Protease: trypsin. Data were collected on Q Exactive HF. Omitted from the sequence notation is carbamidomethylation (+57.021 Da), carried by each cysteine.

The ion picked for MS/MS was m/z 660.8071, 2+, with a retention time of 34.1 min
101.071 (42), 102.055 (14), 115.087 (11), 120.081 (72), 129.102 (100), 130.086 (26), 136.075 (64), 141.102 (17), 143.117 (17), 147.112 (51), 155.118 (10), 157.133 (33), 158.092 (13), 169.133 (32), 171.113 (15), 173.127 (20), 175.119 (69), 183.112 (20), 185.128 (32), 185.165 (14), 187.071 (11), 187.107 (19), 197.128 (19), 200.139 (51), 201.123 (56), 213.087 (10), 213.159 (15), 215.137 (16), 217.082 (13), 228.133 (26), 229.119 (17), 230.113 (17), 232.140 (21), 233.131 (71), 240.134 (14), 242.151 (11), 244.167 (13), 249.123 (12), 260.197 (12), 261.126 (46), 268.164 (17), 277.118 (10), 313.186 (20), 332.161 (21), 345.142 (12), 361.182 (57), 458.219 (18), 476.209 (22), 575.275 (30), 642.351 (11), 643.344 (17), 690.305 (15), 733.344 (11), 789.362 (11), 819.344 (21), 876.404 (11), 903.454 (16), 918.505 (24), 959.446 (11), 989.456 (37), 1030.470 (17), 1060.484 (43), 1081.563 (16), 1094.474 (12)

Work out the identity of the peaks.
immonium E 102.055, y1-NH3 158.092, y1 175.119, b2-CH4SO 197.128, y2 232.140, a2 233.131, internal LAG 242.151, b2 261.126, b3-CH4SO 268.164, b3 332.161, y3 361.182, y4 476.209, y5 575.275, y6 690.305, y7 819.344, y9 989.456, y10 1060.484

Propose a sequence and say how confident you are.
M(ox)LAGLEDVN(deam)EGR
Chance of being right: 0.99
Alternatives: none

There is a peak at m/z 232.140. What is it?
The ion y2 accounts for m/z 232.140: the last 2 residues (GR), charge 1+.

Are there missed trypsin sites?
Missed sites: 0.

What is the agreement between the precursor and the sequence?
Referenced to the computed m/z of 660.8086, the error is -2.3 ppm.